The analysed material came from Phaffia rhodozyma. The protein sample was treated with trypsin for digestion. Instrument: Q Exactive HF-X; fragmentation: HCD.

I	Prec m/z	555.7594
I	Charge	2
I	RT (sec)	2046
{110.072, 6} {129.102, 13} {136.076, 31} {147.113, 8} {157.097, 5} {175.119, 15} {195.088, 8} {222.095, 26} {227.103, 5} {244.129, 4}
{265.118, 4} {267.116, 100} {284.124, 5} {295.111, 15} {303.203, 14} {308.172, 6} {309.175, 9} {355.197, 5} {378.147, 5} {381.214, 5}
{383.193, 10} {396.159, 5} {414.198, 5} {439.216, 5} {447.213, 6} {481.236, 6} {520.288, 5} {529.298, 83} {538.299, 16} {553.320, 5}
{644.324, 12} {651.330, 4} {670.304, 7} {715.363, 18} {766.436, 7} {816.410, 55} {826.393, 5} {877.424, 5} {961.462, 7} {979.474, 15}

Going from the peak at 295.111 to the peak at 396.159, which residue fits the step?
The distance between the peaks is 101.048, which fits the residue mass of threonine (T), 101.048.

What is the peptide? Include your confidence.
1. MYTADPEGVK (confidence 99%)

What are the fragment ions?
a2 (267.12) | y5 (529.30) | y8 (816.41) | imm(Y) (136.08) | y7 (715.36) | b2 (295.11) | y9 (979.47) | y3 (303.20) | y1-H2O (129.10) | y6 (644.32) | int(PEGV) (383.19) | y1 (147.11) | y9-H2O (961.46) | y9-H2O++ (481.24) | int(ADP) (284.12) | b3-H2O (378.15) | b3 (396.16) | int(PE) (227.10) | int(GV) (157.10) | int(YT) (265.12)

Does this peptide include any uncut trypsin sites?
Count: 0.

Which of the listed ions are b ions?
b2 and b3.

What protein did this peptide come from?
homocitrate synthase (A0A0F7SHU4), residues 310 to 319.

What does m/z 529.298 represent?
That's y5 at m/z 529.298, in other words the last 5 residues (PEGVK), charge 1+.